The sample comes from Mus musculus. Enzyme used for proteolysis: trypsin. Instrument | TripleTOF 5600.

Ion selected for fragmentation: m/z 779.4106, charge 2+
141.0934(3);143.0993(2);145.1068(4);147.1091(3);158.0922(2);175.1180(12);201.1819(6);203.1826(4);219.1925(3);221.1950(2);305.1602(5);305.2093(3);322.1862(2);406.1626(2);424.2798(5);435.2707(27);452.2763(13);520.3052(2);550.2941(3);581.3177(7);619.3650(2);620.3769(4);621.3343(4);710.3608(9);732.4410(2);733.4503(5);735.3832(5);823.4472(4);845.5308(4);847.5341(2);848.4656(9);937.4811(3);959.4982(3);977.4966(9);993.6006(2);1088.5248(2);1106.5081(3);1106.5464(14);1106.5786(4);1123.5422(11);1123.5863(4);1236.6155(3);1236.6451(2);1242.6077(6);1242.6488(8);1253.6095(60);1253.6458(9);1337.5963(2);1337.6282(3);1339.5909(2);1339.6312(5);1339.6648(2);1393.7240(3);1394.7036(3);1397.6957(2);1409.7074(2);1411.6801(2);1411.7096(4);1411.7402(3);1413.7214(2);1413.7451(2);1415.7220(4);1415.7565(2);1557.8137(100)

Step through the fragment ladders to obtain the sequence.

Given a precursor m/z of 779.4106 and a charge of 2+, the neutral mass equals 1556.807 Da.

y ladder as read from the C-terminus, with water plus a proton (19.018) as the base:
y1 175.1180: +156.1002 = R
y2 322.1862: +147.0682 = F
y3 435.2707: +113.0845 = L/I
y4 550.2941: +115.0234 = D
y5 621.3343: +71.0402 = A
y6 735.3832: +114.0489 = N
y7 848.4656: +113.0824 = L/I
y8 977.4966: +129.0310 = E
y9 1106.5464: +129.0498 = E
How far from the last y ion to MH+? 451.27 = F with the terminal +304.21

b ions: N-terminus first, starting mass one proton (1.007):
b1 452.2763: +451.2690 = F with the terminal +304.21
b2 581.3177: +129.0414 = E
b3 710.3608: +129.0431 = E
b4 823.4472: +113.0864 = L/I
b5 937.4811: +114.0339 = N
b ion 1123.5422: +186.0611 = a gap, perhaps W, or A + D, or E + G
b ion 1236.6451: +113.1029 = L/I
Beyond the last b ion, up to the whole peptide (MH+, less water): 303.16 = a gap, perhaps F + R

Matched peptide: [iTRAQ8plex]-FEELNADLFR. Calculated mass: 1556.814 Da. The ladders do not distinguish L from I.

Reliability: 99%
Marked peaks: 175.1180 is y1, 322.1862 is y2, 435.2707 is y3, 550.2941 is y4, 621.3343 is y5, 735.3832 is y6, 848.4656 is y7, 977.4966 is y8, 1106.5464 is y9, 452.2763 is b1, 581.3177 is b2, 710.3608 is b3, 823.4472 is b4, 937.4811 is b5, 1123.5422 is b7, 1236.6451 is b8, 158.0922 is y1-NH3, 305.1602 is y2-NH3, 959.4982 is y8-H2O, 1088.5248 is y9-H2O, 424.2798 is a1, 1557.8137 is prec, 305.2093 is cleaved tag